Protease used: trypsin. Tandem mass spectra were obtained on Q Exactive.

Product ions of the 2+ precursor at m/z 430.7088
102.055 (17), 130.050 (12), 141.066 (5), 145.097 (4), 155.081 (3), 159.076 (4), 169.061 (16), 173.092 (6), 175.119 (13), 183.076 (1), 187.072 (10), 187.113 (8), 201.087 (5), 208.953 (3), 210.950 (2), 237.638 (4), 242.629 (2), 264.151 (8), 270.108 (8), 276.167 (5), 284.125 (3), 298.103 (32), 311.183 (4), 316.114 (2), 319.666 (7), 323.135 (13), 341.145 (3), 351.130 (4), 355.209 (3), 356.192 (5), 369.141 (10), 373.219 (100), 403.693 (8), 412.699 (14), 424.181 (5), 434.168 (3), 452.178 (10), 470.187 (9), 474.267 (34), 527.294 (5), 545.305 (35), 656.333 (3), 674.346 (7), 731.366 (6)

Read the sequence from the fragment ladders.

A precursor at m/z 430.7088 with charge 2+ means a neutral mass of 859.403 Da.

y ladder, read from the C-terminal end, beginning with water plus a proton (19.018):
y1 175.119: +156.101 = R
y2 276.167: +101.048 = T
y3 373.219: +97.052 = P
y4 474.267: +101.048 = T
y5 545.305: +71.038 = A
y6 674.346: +129.041 = E
y7 731.366: +57.020 = G
The gap from the last y ion to the whole peptide (MH+) is 129.04, which corresponds to E

b series, reading in from the N-terminus, initial value a proton (1.007):
b(n) 187.072: +186.065 = tentatively W, or A + D, or E + G, order unknown
b(n) 316.114: +129.042 = E

The spectrum is assigned to EGEATPTR, calculated mass 859.404 Da.

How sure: 99%
Peak identities:
- 102.055: a1
- 145.097: int(AT-CO)
- 155.081: int(AT-H2O)
- 159.076: a2
- 169.061: b2-H2O
- 173.092: int(AT)
- 175.119: y1
- 183.076: int(EA-H2O)
- 187.072: b2
- 201.087: int(EA)
- 237.638: y4++
- 264.151: y5-H2O++
- 276.167: y2
- 298.103: b3-H2O
- 316.114: b3
- 355.209: y3-H2O
- 356.192: y3-NH3
- 369.141: b4-H2O
- 373.219: y3
- 470.187: b5-H2O
- 474.267: y4
- 527.294: y5-H2O
- 545.305: y5
- 656.333: y6-H2O
- 674.346: y6
- 731.366: y7